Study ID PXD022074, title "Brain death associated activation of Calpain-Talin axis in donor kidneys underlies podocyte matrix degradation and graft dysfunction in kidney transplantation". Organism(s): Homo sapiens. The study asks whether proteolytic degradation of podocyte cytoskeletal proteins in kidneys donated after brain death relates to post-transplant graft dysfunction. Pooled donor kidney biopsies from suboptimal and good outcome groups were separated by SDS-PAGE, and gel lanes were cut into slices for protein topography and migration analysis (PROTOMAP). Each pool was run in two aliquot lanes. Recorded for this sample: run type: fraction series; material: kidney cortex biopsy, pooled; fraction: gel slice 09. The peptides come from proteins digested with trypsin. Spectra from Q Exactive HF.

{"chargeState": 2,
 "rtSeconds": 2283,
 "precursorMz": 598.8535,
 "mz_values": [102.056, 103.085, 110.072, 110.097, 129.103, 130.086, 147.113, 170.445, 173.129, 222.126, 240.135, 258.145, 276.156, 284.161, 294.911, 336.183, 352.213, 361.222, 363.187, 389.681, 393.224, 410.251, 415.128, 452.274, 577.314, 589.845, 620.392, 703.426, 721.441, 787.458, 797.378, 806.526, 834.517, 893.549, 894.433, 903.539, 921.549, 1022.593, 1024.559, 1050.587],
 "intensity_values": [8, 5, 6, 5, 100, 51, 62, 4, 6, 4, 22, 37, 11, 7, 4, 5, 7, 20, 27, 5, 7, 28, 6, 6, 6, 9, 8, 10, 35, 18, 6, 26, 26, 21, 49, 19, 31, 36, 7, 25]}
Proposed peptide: [+26.0157]-LNRPLTLSEK
Match probability: 85%
Other possibilities: none close
Modifications: an acetaldehyde adduct on the N-terminus
Precursor error: -0.0 ppm
Bond coverage: 6 of 9
Observed mass: 1195.692 Da
Identified fragments: 102.056 imm(E), 129.103 y1-H2O, 130.086 y1-NH3, 147.113 y1, 258.145 y2-H2O, 276.156 y2, 352.213 b6-H2O²⁺, 361.222 b6²⁺, 363.187 y3, 393.224 b3-NH3, 410.251 b3, 452.274 b8-H2O²⁺, 577.314 y5, 589.845 prec-H2O²⁺, 620.392 b5, 703.426 b6-H2O, 721.441 b6, 787.458 y7, 806.526 a7, 834.517 b7, 903.539 b8-H2O, 921.549 b8, 1022.593 a9, 1050.587 b9